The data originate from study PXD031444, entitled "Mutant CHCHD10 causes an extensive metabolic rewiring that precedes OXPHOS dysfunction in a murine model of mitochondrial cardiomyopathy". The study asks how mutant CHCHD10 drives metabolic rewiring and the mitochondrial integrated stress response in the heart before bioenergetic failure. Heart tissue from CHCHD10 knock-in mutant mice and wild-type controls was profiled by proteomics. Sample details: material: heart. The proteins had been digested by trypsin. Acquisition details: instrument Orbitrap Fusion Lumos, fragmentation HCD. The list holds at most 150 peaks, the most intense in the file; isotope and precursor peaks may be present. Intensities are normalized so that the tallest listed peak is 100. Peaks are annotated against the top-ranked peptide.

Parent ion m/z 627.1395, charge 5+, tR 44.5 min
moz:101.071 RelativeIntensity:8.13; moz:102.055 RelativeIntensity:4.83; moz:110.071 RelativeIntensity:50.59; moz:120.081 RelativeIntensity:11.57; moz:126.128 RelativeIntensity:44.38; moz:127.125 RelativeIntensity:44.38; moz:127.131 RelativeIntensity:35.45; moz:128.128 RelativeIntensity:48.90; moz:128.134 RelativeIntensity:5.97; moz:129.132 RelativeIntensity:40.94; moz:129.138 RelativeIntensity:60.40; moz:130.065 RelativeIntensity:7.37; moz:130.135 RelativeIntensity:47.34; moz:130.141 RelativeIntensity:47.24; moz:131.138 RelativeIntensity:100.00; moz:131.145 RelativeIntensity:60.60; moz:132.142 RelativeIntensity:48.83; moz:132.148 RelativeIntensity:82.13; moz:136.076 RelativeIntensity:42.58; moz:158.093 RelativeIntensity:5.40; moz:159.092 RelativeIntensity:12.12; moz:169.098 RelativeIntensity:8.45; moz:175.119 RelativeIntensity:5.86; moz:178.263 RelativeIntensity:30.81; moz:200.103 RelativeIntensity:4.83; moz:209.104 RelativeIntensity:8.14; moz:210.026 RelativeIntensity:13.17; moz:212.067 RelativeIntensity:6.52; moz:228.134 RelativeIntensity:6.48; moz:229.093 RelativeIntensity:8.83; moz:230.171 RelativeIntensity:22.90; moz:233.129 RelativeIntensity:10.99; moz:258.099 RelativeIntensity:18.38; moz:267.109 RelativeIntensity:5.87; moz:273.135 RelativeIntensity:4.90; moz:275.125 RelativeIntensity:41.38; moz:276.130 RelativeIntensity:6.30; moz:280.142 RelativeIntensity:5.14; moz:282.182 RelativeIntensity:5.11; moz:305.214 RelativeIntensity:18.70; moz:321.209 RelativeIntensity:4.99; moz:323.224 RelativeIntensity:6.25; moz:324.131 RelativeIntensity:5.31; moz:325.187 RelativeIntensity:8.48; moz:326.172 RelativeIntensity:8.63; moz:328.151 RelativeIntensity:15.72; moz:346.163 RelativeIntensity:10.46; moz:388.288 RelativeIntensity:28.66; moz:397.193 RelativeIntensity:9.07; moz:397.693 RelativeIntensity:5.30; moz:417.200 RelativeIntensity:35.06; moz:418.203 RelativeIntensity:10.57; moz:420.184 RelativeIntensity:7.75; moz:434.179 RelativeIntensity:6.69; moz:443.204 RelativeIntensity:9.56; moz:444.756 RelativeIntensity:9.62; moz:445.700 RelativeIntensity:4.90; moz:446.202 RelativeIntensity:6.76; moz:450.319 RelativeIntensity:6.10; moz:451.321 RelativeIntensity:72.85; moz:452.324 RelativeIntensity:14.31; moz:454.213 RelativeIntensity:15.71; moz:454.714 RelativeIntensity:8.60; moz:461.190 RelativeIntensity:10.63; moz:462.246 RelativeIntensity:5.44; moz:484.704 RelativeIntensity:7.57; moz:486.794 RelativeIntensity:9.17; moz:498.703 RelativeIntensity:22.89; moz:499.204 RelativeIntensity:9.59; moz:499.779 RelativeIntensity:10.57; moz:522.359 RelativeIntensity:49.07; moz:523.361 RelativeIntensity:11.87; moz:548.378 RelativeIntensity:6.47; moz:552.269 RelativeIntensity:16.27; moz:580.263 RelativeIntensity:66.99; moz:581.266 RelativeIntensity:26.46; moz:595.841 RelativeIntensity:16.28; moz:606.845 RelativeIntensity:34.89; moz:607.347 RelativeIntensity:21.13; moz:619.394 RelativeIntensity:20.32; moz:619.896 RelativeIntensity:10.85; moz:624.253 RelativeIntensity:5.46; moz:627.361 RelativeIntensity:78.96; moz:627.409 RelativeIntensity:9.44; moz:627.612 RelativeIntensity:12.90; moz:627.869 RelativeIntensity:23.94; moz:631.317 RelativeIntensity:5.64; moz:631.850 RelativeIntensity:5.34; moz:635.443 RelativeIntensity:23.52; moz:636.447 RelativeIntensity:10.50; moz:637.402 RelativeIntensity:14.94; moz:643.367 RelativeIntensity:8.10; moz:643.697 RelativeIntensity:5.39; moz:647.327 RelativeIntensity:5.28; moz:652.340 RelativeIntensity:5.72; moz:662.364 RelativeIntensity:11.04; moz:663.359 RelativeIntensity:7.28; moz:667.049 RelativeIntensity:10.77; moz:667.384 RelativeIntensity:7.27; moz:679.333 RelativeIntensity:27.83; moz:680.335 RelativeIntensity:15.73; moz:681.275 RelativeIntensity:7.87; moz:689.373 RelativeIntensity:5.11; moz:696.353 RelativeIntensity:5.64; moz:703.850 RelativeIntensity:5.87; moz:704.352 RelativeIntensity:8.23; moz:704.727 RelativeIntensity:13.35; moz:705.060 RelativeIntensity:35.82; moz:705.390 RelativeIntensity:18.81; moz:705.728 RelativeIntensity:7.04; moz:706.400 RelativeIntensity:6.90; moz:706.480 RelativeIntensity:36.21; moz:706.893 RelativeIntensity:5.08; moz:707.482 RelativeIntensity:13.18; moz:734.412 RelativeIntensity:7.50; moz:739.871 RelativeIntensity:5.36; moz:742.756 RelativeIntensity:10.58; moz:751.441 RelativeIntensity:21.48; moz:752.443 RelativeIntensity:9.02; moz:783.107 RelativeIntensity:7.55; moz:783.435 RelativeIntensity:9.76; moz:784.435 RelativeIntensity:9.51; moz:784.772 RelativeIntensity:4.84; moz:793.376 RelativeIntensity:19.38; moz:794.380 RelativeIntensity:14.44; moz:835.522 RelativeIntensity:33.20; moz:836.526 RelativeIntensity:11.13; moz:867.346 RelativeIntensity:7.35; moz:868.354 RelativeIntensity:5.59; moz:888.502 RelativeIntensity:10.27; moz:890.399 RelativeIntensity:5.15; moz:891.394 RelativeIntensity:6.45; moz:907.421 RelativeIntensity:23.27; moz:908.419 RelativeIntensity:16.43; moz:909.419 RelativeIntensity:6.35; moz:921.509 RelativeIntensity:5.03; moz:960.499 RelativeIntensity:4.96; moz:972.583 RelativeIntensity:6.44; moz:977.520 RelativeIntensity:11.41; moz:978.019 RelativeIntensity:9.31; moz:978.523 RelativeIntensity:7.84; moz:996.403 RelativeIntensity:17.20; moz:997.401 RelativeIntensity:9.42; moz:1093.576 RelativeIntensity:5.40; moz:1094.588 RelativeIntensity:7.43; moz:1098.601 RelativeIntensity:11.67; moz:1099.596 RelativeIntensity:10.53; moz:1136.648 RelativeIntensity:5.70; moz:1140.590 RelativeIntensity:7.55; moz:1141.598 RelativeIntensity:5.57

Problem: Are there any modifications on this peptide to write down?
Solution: Yes. The peptide carries the following: a TMTpro tag on K15 and a TMTpro tag on K22.

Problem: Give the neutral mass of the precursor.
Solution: It comes to 3130.661 Da, via (m/z − 1.00728) × 5.

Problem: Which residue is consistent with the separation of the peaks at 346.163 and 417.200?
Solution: gap=71.037; residue=alanine (A); residue mass=71.037

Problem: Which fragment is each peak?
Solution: 451.321 = y1, 522.359 = y2, 635.443 = y3, 706.480 = y4, 835.522 = y5, 972.583 = y6, 486.794 = y6^2+, 704.727 = y13^3+, 275.125 = b2, 346.163 = b3, 417.200 = b4, 209.104 = b4^2+, 580.263 = b5, 679.333 = b6, 793.376 = b7, 397.193 = b7^2+, 907.421 = b8, 454.213 = b8^2+, 328.151 = b3-18, 890.399 = b8-17, 445.700 = b8-17^2+, 552.269 = a5, 228.134 = int. NL, 229.093 = int. NN, 267.109 = int. HE, 280.142 = int. HAA, 443.204 = int. HAAY, 102.055 = imm(E), 110.071 = imm(H), 136.076 = imm(Y), 305.214 = tag ion, 126.128 = reporter, 127.125 = reporter, 127.131 = reporter, 128.128 = reporter, 128.134 = reporter, 129.132 = reporter, 129.138 = reporter, 130.135 = reporter, 130.141 = reporter, 131.138 = reporter, 131.145 = reporter, 132.142 = reporter, 132.148 = reporter, 276.130 = b2 isotope, 397.693 = b7^2+ isotope, 418.203 = b4 isotope, 452.324 = y1 isotope, 454.714 = b8^2+ isotope, 523.361 = y2 isotope, 581.266 = b5 isotope, 636.447 = y3 isotope, 680.335 = b6 isotope, 707.482 = y4 isotope, 794.380 = b7 isotope, 836.526 = y5 isotope, 908.419 = b8 isotope, 909.419 = b8 2nd isotope

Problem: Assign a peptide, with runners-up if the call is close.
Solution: HHAAYVNNLNATEEK[TMTpro]YHEALAK[TMTpro]
Est. probability: 0.99

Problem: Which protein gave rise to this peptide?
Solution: Superoxide dismutase [Mn], mitochondrial (Sod2, P09671), residues 54 to 75.